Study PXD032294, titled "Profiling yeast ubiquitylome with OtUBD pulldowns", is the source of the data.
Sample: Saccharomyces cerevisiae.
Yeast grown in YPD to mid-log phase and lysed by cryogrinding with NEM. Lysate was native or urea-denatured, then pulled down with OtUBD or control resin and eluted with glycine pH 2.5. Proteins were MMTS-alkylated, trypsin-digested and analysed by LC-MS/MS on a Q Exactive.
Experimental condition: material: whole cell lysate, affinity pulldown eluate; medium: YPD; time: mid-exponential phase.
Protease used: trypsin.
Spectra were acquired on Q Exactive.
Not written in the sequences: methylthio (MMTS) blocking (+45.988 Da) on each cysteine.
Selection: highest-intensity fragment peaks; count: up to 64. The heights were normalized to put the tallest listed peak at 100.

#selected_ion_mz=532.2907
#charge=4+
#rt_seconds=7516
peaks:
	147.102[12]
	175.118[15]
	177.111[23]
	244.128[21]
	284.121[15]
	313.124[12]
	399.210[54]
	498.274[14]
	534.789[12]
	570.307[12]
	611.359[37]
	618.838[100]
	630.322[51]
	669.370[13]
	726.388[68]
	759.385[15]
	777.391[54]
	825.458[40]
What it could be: {"KDWSLFIPADKVDLVSHR": "near certain, 99%"}
Molecular formula: C98H152N26O27
Calculated monoisotopic mass: 2125.1320 Da
Mass error: +0.8 ppm
Intensity explained: 89%
Cleavages seen: 12 of 17
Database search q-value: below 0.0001
Protein's organism: Saccharomyces cerevisiae
Measured neutral mass: 2125.134 Da
Order not shown by the fragments: K1-D2, W3-L5, D10-K11, S16-H17
Ions assigned:
175.12 y1
244.13 b2
284.12 int PAD
399.21 y3
498.27 y4
534.79 y9 2+
570.31 y10 2+
611.36 y5
618.84 y11 2+
630.32 b5
726.39 y6
759.39 b6-H2O
777.39 b6
825.46 y7